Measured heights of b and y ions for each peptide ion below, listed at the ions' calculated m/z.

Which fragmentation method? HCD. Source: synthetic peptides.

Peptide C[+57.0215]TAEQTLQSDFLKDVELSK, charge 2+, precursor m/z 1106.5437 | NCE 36
- (147.11 377) "y1"
- (234.14 740) "y2"
- (262.09 1000) "b2"
- (333.12 629) "b3"
- (347.23 522) "y3"
- (462.17 637) "b4"
- (476.27 422) "y4"
- (575.34 117) "y5"
- (690.37 429) "y6"
- (818.46 452) "y7"
- (931.55 176) "y8"
- (1193.64 113) "y10"
- (1280.67 626) "y11"

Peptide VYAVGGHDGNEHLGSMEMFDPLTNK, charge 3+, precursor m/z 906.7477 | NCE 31
- (147.11 122) "y1"
- (261.16 339) "y2"
- (263.14 511) "b2"
- (334.18 599) "b3"
- (362.20 237) "y3"
- (433.24 25) "b4"
- (475.29 32) "y4"
- (572.34 1000) "y5"
- (618.77 230) "b12^2"
- (675.32 49) "b13^2"
- (684.35 53) "b7"
- (687.37 57) "y6"
- (703.83 30) "b14^2"
- (747.34 77) "b15^2"
- (799.37 55) "b8"
- (810.38 59) "y14^2"
- (834.44 89) "y7"
- (877.38 102) "b17^2"
- (942.90 137) "b18^2"
- (960.43 35) "y17^2"
- (965.48 84) "y8"
- (970.44 57) "b10"
- (1017.95 55) "y18^2"
- (1073.95 168) "b20^2"
- (1086.48 52) "y19^2"
- (1094.52 75) "y9"
- (1099.48 132) "b11"
- (1143.50 230) "y21^2"
- (1193.03 55) "y22^2"
- (1225.56 55) "y10"
- (1228.55 92) "y23^2"
- (1229.54 149) "b23^2"
- (1312.59 49) "y11"
- (1369.61 163) "y12"
- (1482.70 71) "y13"

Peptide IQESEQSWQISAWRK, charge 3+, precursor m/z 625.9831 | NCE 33
- (147.11 278) "y1"
- (242.15 633) "b2"
- (303.21 110) "y2"
- (324.18 71) "y5^2"
- (371.19 75) "b3"
- (458.22 61) "b4"
- (489.29 123) "y3"
- (537.80 56) "y8^2"
- (560.33 193) "y4"
- (581.31 146) "y9^2"
- (645.34 133) "y10^2"
- (647.36 1000) "y5"
- (709.86 82) "y11^2"
- (753.38 335) "y12^2"
- (760.45 668) "y6"
- (817.90 478) "y13^2"
- (865.42 66) "b14^2"
- (881.93 179) "y14^2"
- (888.51 556) "y7"
- (988.44 66) "b8"
- (1074.58 274) "y8"
- (1161.62 314) "y9"
- (1289.67 51) "y10"